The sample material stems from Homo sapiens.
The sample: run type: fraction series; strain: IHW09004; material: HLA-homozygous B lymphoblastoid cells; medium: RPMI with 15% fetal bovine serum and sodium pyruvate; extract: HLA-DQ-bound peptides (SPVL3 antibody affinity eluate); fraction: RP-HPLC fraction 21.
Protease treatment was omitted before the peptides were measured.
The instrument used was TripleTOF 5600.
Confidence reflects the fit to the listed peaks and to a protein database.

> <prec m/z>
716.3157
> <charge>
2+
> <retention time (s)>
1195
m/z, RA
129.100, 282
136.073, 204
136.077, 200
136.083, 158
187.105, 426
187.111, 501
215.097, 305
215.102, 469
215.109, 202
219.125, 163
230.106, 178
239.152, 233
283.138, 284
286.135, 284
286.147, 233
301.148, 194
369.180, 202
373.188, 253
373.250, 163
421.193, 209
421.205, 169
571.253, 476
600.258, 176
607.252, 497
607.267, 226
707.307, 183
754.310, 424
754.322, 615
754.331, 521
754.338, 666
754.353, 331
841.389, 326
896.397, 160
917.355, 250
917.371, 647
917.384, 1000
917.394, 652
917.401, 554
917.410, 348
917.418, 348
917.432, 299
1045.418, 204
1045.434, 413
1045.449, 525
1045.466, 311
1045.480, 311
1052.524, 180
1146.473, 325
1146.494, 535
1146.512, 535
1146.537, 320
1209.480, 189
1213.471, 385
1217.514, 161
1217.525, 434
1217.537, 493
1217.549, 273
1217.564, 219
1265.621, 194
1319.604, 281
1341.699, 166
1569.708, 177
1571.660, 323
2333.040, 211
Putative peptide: DVATQYFADRDM (confidence 0.99)
Modifications: none
Molecular formula: C61H90N16O22S
Calculated monoisotopic mass: 1430.6136 Da
Error: +2.2 ppm
Protein match: T-complex protein 1 subunit eta (CCT7, Q99832)
Protein positions: 297-308
Residues whose order the peaks leave open: D1-V2, R10-M12
Fragment assignments:
917.384 → y7
754.322 → y6
1146.494 → y9
607.252 → y5
215.102 → b2
1217.525 → y10
187.105 → a2
1045.434 → y8
286.135 → b3
421.193 → y3
369.180 → b4-H2O
136.077 → immonium Y
707.307 → prec-H2O++
600.258 → y10-H2O++
896.397 → b8